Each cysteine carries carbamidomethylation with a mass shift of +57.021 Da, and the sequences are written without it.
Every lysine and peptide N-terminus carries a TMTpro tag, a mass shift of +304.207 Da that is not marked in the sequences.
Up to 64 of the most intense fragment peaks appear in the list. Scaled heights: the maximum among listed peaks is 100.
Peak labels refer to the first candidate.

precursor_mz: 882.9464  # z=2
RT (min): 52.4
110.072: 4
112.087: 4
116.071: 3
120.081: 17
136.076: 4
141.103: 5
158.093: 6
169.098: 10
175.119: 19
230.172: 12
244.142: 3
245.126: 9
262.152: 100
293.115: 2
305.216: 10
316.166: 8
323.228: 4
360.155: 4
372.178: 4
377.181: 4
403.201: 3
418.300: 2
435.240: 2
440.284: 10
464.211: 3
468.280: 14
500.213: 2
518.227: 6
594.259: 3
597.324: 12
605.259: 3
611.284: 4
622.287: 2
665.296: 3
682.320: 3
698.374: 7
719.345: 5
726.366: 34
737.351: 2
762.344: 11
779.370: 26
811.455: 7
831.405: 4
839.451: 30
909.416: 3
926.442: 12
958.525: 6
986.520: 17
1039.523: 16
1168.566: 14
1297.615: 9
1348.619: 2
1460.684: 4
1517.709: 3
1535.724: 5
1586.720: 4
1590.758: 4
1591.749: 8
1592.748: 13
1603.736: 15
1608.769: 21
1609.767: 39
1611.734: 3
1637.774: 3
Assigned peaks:
175.119,y(1) +R
262.152,y(2) +S
377.181,y(3) +D
464.211,y(4) +S
611.284,y(5) +F
682.320,y(6) +A
779.370,y(7) +P
926.442,y(8) +F
1039.523,y(9) +L
1168.566,y(10) +E
1297.615,y(11) +E
468.280,b(1) +Y
597.324,b(2) +E
726.366,b(3) +E
839.451,b(4) +L
986.520,b(5) +F
1590.758,b(11)
158.093,y(1)-NH3
244.142,y(2)-H2O
245.126,y(2)-NH3
360.155,y(3)-NH3
594.259,y(5)-NH3
665.296,y(6)-NH3
762.344,y(7)-NH3
909.416,y(8)-NH3
440.284,a(1)
698.374,a(3)
811.455,a(4)
958.525,a(5)
141.103,internal-PA-CO
169.098,internal-PA
316.166,internal-FPA
372.178,internal-EEL
403.201,internal-PAFS
518.227,internal-PAFSD
605.259,internal-PAFSDS
112.087,R-NH3 immonium
120.081,F immonium
136.076,Y immonium
305.216,whole tag
Assignment: YEELFPAFSDSR
How sure: 99%
Other candidates: none
Molecular formula: C75[13C]7H118N16[15N]2O25
Share of listed intensity explained: 74%
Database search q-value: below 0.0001
Species: Mus musculus
Measured neutral mass: 1763.878 Da
Residues the ladder does not order: none

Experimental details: The sample material stems from Mus musculus. The sample: material: medial prefrontal cortex. Cleavage enzyme: trypsin. The spectra were recorded on Orbitrap Fusion Lumos.